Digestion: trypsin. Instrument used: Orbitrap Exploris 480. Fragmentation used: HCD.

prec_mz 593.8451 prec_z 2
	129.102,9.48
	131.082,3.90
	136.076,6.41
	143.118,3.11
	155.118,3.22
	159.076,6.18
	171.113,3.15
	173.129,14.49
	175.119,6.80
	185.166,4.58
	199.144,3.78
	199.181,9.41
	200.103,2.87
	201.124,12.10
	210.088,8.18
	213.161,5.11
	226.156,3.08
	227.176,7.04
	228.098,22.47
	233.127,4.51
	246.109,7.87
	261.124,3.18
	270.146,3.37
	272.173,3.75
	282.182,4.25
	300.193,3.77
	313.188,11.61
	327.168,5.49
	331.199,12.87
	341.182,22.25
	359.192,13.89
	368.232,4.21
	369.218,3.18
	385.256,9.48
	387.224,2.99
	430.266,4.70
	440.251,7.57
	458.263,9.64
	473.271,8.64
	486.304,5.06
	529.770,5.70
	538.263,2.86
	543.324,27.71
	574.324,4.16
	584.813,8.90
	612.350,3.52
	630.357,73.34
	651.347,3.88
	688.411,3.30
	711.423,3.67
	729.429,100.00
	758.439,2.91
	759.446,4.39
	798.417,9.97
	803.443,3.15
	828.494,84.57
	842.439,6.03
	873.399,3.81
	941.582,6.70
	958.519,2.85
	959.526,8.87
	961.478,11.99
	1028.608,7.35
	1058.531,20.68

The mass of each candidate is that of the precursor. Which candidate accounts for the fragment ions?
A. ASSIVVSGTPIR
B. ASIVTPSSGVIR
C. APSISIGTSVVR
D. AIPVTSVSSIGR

Option A. The b and y ions that match come to 13 for A, 4 for B, 2 for C and 2 for D.

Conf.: 99%
Identified fragments: y7 at 729.429; y8 at 828.494; y6 at 630.357; y5 at 543.324; b3-H2O at 228.098; b4-H2O at 341.182; internal SI-CO at 173.129; b4 at 359.192; a4 at 331.199; internal SI at 201.124; b5 at 458.263; y3 at 385.256; b3 at 246.109; b5-H2O at 440.251; y10 at 1028.608; y1 at 175.119; y9 at 941.582; b2 at 159.076; internal IV at 213.161; y4 at 486.304; a5 at 430.266; internal IV-CO at 185.166; internal SIV-H2O at 282.182; y3-NH3 at 368.232; a2 at 131.082; internal VV at 199.144; internal SIV at 300.193; y7-H2O at 711.423; y6-H2O at 612.350; internal SSIV at 387.224